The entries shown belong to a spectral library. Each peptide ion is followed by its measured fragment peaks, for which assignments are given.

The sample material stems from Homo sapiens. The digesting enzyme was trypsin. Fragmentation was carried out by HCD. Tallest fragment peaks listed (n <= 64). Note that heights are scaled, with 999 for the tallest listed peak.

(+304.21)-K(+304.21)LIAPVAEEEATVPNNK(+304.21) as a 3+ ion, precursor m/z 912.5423
169.134 21
201.087 22 int. AE
212.103 45 int. PN
230.172 59
233.181 22
259.092 23 int. EE
268.165 24 int. APV
305.216 69 intact tag
330.130 22 int. AEE
369.264 33 b1++
380.221 34 y4-NH3++
388.290 70
388.734 106 y4++
397.208 23 int. PVAE
425.806 80 b2++
451.321 115 y1
468.350 34
482.348 152 b3++
503.868 21
517.866 309 b4++
526.250 21 int. PVAEE
565.365 124 y2
566.894 28
601.929 54
615.927 186 b6++
651.445 147 b7++
655.291 25 int. PVAEEE
662.380 27 y3-NH3
679.407 111 y3
690.377 39
701.969 26
715.966 164 b8++
716.468 171 b8++ M+1
726.328 32
737.519 96 b1
759.435 85 y4-NH3
766.490 29
766.992 44
775.459 29
776.460 999 y4
780.487 181 b9++
780.989 230 b9++ M+1
809.365 27
831.012 38
845.009 220 b10++
845.510 329 b10++ M+1
850.604 87 b2
874.590 23
875.520 64
878.600 23
880.522 96 b11++
881.029 133 b11++ M+1
909.542 27
922.046 143 b12-H2O++
922.548 260 b12-NH3++
931.553 34
963.688 157 b3
976.576 33 y6
1034.725 209 b4
1047.614 24 y7
1230.847 31 b6
1231.848 33 b6 M+1
1302.885 22
1688.985 22
How sure: near certain, 99%

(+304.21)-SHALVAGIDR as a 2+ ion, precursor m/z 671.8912
110.071 90 imm. H
112.087 50 imm. R-NH3
116.071 53
158.092 67 y1-NH3
175.119 750 y1
209.103 44
227.750 56
230.171 90
265.157 75
273.118 89 y2-NH3
290.145 48 y2
300.675 261
305.216 51 intact tag
322.188 43 int. HAL
343.219 86
357.217 204
364.252 48 a1
392.248 171 b1
406.750 99 b5++
442.269 56 b6++
443.223 70 y4-NH3
460.250 92 y4
470.781 69 b7++
501.311 59 a2
529.305 144 b2
531.288 103 y5
572.349 55 a3
600.342 258 b3
630.355 120 y6
651.359 45
662.886 85 p-H2O++
685.432 47 a4
713.424 196 b4
743.439 133 y7
812.493 137 b5
814.475 217 y8
883.532 43 b6
892.495 39
934.515 45 y9-NH3
940.550 57 b7
951.536 207 y9
1008.526 49
1011.538 43
1013.542 83
1038.563 68
1110.602 38
1113.603 126
1164.610 139
1167.630 69
1168.642 174
1170.629 153
1180.638 305
1181.636 766
1182.467 46
1182.638 874
1185.647 501
1185.807 40
1186.650 783
1187.652 999
1209.630 72
1212.633 44
1213.639 53
1214.643 71
1216.645 68
How sure: near certain, 99%

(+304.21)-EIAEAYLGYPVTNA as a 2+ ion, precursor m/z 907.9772
110.071 446
120.081 131
136.075 999 imm. Y
169.133 438
175.119 192
183.149 253
187.071 75 y2-NH3
197.128 365
199.108 93
201.123 74
204.098 82 y2
211.144 227
216.098 210
226.119 70
227.102 175
230.171 176
233.181 84
280.165 95 int. PVT-H2O
288.119 125 y3-NH3
293.112 87
298.176 174 int. PVT
305.146 172 y3
305.215 194 intact tag
342.129 167
350.134 75
374.211 114
397.204 158
406.262 141 a1
409.733 107
418.300 70
434.257 180 b1
451.321 263
457.155 519
484.240 78 y5-NH3
501.265 225 y5
506.290 106
542.245 80
547.340 239 b2
564.331 128
565.337 140
618.376 181 b3
649.419 98
650.422 184
664.361 100
677.417 302
678.417 554
682.376 74
696.344 78
747.419 481 b4
749.496 83
765.406 98
776.482 123
777.486 625
793.400 600
818.457 615 b5
953.530 100 a6
981.519 320 b6
982.523 402
1019.566 224
1095.616 144
1133.608 329 b8-H2O
1151.628 185 b8
1152.628 287
1287.694 94
How sure: near certain, 99%

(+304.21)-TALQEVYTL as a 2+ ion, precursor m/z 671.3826
110.071 47
117.421 22
118.540 24
119.049 33
122.575 27
124.113 29
136.075 639 imm. Y
139.190 25
154.320 23
187.144 40
188.247 24
192.102 53
215.138 54 y2-H2O
227.750 92
229.118 31 int. EV
233.149 274 y2
235.144 61 int. VY-CO
236.561 26
237.123 200 int. YT-CO
241.081 104
243.134 50
258.108 140 int. QE
263.137 34 int. VY
265.117 125 int. YT
295.696 208
304.207 57
339.614 29
359.725 123
378.202 69 y3-H2O
406.264 144 b1
424.246 100
433.273 38
459.286 36 b2-H2O
476.318 37
477.300 537 b2
490.523 28
531.385 29
548.374 65
562.387 55 a3
590.383 808 b3
607.411 53
718.441 496 b4
803.494 32
819.487 110 a5
837.178 36
847.398 25
847.484 999 b5
847.587 43
873.553 29
879.450 34
912.416 34
918.556 46 a6
946.550 183 b6
1150.470 34
How sure: near certain, 99%